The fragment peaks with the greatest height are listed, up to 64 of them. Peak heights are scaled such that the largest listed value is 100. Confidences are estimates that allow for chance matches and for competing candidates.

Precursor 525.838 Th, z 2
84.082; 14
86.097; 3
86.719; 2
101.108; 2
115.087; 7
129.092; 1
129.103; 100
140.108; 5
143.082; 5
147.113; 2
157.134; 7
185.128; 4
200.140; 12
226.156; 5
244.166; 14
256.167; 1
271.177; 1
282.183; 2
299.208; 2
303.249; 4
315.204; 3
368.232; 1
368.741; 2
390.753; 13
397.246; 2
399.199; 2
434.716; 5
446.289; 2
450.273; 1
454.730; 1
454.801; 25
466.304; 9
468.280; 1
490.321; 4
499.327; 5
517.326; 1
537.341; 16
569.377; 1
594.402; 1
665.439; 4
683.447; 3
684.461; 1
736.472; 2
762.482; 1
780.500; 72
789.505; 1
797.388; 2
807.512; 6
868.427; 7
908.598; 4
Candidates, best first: {"AAKPK[Propionyl]K[Propionyl]APK": "90%"}
Modifications: propionylation on K5 and propionylation on K6; Cleavages seen: 8 of 8; Species: Homo sapiens; Measured neutral mass: 1049.661 Da; Stretches of unproven order: none
Fragment matches: 129.10 y1-H2O | 780.50 y6 | 454.80 y7++ | 537.34 int PK[Propionyl]K[Propionyl]A | 244.17 y2 | 84.08 K-NH3 immonium | 390.75 y6++ | 200.14 int AK | 466.30 int PK[Propionyl]K[Propionyl] | 115.09 a2 | 807.51 b7 | 143.08 b2 | 499.33 y4 | 226.16 y2-H2O | 908.60 y7 | 490.32 y8++ | 315.20 y3 | 683.45 y5 | 282.18 int PK[Propionyl] | 147.11 y1 | 736.47 b6 | 446.29 y7-NH3++ | 368.74 b6++ | 101.11 K immonium | 594.40 int KPK[Propionyl]K[Propionyl] | 256.17 int K[Propionyl]A | 517.33 precursor-NH3++ | 271.18 b3 | 789.51 b7-H2O | 368.23 b4

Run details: Source organism: Homo sapiens. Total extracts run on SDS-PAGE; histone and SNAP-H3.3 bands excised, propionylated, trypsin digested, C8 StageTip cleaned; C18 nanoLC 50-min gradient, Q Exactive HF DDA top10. The sample: strain: U2OS; material: cells (histone gel bands from total extract). Digested with trypsin. Spectra from Q Exactive HF, fragmentation method HCD.